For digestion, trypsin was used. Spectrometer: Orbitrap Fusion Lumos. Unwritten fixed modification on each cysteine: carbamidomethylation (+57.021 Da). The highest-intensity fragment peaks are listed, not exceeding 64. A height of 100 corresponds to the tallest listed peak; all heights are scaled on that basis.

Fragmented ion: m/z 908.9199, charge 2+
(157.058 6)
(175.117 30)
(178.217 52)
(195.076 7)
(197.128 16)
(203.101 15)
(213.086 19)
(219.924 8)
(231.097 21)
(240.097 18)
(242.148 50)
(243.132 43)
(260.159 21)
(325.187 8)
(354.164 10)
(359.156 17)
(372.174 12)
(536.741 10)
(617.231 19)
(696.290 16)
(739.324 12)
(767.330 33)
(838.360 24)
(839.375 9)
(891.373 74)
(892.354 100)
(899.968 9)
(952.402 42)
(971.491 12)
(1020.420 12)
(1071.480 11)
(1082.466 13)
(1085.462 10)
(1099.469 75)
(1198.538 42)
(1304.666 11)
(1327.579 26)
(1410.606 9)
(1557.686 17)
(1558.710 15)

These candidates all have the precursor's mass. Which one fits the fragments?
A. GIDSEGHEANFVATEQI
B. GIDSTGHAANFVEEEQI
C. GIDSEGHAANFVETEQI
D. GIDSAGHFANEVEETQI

Option C. Matched b and y ions per candidate: 4 for A, 4 for B, 9 for C and 5 for D.

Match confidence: confident
Ions assigned:
- y2-H2O, 242.148
- y2-NH3, 243.132
- y2, 260.159
- y3-NH3, 372.174
- b7, 696.290
- b8, 767.330
- b9, 838.360
- b10, 952.402
- a11, 1071.480
- b11, 1099.469
- b12, 1198.538
- b13, 1327.579
- b14-H2O, 1410.606
- b15, 1557.686